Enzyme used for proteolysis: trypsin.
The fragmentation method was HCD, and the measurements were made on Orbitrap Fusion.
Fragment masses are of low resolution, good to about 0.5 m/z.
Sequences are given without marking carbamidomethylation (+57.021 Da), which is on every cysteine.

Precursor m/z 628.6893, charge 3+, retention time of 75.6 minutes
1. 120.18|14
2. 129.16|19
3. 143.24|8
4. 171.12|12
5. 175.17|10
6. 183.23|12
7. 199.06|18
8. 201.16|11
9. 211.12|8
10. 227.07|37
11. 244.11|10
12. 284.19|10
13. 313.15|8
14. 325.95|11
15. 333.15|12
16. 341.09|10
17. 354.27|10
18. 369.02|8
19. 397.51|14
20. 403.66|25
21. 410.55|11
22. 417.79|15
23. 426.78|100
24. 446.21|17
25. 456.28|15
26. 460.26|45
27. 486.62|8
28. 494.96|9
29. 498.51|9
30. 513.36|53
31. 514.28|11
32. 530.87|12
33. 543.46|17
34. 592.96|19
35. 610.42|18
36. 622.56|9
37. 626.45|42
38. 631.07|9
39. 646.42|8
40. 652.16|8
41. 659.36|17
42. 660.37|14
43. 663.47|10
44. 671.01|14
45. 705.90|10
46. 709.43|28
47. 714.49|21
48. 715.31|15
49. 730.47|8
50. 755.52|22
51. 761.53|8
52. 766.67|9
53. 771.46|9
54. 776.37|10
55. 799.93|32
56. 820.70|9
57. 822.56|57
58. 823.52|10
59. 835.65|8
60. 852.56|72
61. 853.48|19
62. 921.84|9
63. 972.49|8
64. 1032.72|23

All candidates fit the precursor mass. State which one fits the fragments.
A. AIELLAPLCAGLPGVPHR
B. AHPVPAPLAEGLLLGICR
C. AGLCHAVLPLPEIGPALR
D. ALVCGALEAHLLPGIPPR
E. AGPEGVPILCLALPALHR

Choose C, AGLCHAVLPLPEIGPALR. Matching the b and y ions to the spectrum gives 2 for A, 1 for B, 14 for C, 3 for D and 4 for E.

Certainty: 99%
Peak annotations: y1 (175.17); y4 (456.28); y5 (513.36); y6 (626.45); y7 (755.52); y8 (852.56); y8^2 (426.78); b2 (129.16); b6 (610.42); b7 (709.43); b9^2 (460.26); b10 (1032.72); y8-NH3 (835.65); b14-H2O^2 (705.90); y5 M+1 (514.28); y8 M+1 (853.48)